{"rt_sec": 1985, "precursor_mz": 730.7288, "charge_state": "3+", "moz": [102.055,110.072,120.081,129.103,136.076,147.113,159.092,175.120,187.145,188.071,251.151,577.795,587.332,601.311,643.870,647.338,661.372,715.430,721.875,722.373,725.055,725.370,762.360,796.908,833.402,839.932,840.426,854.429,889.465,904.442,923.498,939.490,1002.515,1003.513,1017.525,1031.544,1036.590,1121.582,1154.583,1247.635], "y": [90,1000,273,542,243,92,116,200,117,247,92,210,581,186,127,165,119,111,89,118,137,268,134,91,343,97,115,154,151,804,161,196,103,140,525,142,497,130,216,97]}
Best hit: KGQVVFTYLHLAADEELTR
ID confidence: 99%
Modifications: none
Chemical formula: C99H156N26O30
Monoisotopic mass: 2189.1481 Da
Precursor error: +7.5 ppm
Explained intensity: 67%
Bond coverage: 11 of 18
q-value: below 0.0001
Protein match: Alanine dehydrogenase (ald, Q72EK7)
Position in protein: 87-105
Organism: Nitratidesulfovibrio vulgaris
Observed mass: 2189.165 Da
Residues the ladder does not order: G2-V4, F6-Y8, E15-T18
Ion assignments:
  110.07 immonium H
  904.44 y8
  587.33 b10++
  1017.53 y9
  1036.59 b9
  833.40 y7
  120.08 immonium F
  136.08 immonium Y
  1154.58 y10
  577.80 y10++
  175.12 y1
  647.34 y5
  923.50 b8
  889.47 y15++
  1031.54 y18++
  725.06 precursor-NH3+++
  762.36 y6
  643.87 b11++
  839.93 y14++
  251.15 int. LH
  102.06 immonium E

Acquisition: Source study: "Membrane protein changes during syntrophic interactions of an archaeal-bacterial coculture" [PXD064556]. Species in the dataset: Nitratidesulfovibrio vulgaris str. Hildenborough and Methanococcus maripaludis S2. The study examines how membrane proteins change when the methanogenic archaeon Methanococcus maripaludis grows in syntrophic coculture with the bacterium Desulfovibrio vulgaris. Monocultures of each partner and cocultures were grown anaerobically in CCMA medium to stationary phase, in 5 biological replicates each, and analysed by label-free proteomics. Conditions of this sample: material: whole cells; medium: CCMA medium, anaerobic, 37 °C; time: stationary phase. Digested with trypsin. Acquired on Orbitrap Exploris 480 with HCD.